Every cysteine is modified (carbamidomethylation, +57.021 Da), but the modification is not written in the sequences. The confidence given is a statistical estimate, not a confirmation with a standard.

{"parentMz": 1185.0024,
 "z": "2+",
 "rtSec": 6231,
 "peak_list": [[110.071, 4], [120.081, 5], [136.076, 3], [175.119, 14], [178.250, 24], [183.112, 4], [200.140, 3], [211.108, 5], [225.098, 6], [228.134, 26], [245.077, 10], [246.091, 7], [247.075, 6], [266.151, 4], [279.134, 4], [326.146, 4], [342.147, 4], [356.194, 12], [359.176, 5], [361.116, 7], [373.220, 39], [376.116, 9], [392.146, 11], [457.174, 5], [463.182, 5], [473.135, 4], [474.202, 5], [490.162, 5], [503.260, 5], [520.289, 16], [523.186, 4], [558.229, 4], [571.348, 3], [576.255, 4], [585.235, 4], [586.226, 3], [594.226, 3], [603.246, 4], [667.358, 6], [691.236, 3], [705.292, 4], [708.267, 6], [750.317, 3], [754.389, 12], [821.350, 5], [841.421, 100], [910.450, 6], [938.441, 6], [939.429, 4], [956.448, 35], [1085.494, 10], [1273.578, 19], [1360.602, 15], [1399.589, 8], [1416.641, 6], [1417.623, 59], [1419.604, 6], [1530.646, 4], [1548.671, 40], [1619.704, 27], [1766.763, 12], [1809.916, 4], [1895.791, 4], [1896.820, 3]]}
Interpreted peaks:
  841.421 y7
  1417.623 y13
  1548.671 y14
  373.220 y3
  956.448 y8
  1619.704 y15
  228.134 b2
  1273.578 y11
  520.289 y4
  1360.602 y12
  175.119 y1
  754.389 y6
  1766.763 y16
  356.194 y3-NH3
  392.146 DEF internal
  1085.494 y9
  245.077 DE internal
  376.116 MDE internal
  361.116 NMD internal
  246.091 NM internal
  667.358 y5
  247.075 MD internal
  938.441 y8-H2O
  359.176 b3
  463.182 DEFA internal
  457.174 b4-NH3
  120.081 imm F
  211.108 b2-NH3
  490.162 NMDE internal
  821.350 b7
  503.260 y4-NH3
  474.202 b4
  939.429 y8-NH3
  585.235 b5-H2O
  523.186 MDEF internal
  603.246 b5
  1530.646 y14-H2O
  342.147 b3-NH3
  750.317 b6
  200.140 a2
Ranking: {"LNMDEFAMGSSTEN[Deamidated]SSFFPTR": "99%"}
Mods: deamidation on N14
Theoretical neutral mass: 2367.9988 Da
Mass error: -3.6 ppm
Share of listed intensity explained: 82%
Cleavages seen: 17 of 20
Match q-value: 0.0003
Neutral mass: 2367.990 Da

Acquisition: The biological material was derived from Moorella thermoacetica ATCC 39073. Conditions of this sample: strain: ATCC 39073. Digestion: trypsin. Mass spectrometer: Orbitrap Fusion Lumos. Fragmentation method: HCD.